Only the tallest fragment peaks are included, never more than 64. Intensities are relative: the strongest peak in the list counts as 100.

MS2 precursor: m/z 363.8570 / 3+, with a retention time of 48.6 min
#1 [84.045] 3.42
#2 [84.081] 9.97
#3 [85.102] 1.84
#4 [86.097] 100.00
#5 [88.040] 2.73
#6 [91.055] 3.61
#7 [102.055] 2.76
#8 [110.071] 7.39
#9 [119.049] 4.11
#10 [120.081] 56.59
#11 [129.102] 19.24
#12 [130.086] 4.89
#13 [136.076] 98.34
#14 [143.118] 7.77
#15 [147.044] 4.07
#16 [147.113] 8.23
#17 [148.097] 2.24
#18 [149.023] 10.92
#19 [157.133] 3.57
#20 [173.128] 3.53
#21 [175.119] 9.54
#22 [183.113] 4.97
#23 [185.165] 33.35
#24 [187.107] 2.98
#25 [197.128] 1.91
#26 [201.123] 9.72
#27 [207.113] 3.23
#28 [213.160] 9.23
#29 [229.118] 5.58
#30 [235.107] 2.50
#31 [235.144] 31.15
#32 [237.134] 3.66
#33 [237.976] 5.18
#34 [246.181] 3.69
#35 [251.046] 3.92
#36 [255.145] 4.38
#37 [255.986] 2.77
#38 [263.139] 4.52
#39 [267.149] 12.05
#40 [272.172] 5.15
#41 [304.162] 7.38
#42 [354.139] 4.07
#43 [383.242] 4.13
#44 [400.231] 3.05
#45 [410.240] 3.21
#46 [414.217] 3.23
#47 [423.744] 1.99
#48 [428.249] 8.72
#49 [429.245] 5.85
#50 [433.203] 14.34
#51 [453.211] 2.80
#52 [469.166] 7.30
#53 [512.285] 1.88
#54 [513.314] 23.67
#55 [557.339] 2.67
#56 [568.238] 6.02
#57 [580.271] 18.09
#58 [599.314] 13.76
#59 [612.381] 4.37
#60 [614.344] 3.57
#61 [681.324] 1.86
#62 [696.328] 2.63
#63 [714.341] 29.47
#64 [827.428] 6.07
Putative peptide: YVLDSEHVK - confident, 99%
Theoretical neutral mass: 1088.5502 Da
Precursor error: -1.0 ppm
Intensity explained: 62%
Bond coverage: 7 of 8
Stretches of unproven order: Y1-V2
Fragment annotation: imm E-H2O 84.045, imm K-NH3 84.081, imm L/I 86.097, imm D 88.040, imm E 102.055, imm H 110.071, y1-H2O 129.102, y1-NH3 130.086, imm Y 136.076, y1 147.113, int. VL-CO 185.165, int. LD-CO 201.123, int. VL 213.160, int. LD 229.118, a2 235.144, int. HV 237.134, y2 246.181, b2 263.139, int. SEH 354.139, y3 383.242, y7^2 414.217, int. SEHV 453.211, int. DSEH 469.166, y4 512.285, y5 599.314, y6-H2O 696.328, y6 714.341, y7 827.428

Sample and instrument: The analysed material came from Arabidopsis thaliana. The study asks which proteins are near the Arabidopsis FRIENDLY (FMT) protein during translation, using TurboID proximity labelling. Seedlings expressing Turbo-FMT or the Turbo-YFP control were labelled with biotin, with or without prior cycloheximide to block translation. Biotinylated proteins were purified and identified by LC-MS/MS. Conditions of this sample: material: seedlings; time: 8 days growth, 6 h biotin labelling; medium: liquid medium; extract: streptavidin-purified biotinylated proteins, on-bead trypsin digest. enzyme=trypsin. Note that the instrument was Q Exactive Plus.